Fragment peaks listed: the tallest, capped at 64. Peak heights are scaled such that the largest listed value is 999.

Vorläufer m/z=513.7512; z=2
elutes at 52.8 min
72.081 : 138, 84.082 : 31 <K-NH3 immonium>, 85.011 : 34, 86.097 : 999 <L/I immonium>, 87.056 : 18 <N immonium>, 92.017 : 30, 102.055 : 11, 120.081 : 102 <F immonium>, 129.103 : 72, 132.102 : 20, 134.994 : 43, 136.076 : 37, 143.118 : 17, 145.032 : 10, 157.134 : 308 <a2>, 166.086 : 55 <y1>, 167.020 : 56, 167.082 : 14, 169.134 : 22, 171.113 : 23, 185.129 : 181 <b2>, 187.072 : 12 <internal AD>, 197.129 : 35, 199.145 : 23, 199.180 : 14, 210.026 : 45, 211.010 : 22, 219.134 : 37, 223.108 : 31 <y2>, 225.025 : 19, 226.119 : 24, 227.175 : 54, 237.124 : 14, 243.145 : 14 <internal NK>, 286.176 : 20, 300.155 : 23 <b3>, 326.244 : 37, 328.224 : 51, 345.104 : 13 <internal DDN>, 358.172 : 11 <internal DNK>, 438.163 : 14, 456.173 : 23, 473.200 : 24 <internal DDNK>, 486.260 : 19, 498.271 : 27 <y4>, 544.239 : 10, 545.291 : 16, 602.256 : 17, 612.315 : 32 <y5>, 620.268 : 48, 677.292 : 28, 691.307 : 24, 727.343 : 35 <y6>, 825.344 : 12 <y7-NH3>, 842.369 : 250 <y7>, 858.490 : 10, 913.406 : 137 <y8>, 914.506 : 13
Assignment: LADDNKFGF 0.99
PTMs: none; Molecular formula: C47H67N11O15; Calculated monoisotopic mass: 1025.4818 Da; Bonds covered: 7 of 8; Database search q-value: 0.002; Protein match: Eukaryotic peptide chain release factor subunit 1 (GEV33_012443, A0A8J6LF34); Residues: 140-148; Organism: Tenebrio molitor; Residues whose order the peaks leave open: K6-F7

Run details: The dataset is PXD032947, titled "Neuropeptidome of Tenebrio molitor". The sample was taken from Tenebrio molitor. Protease: none. The data come from Q Exactive.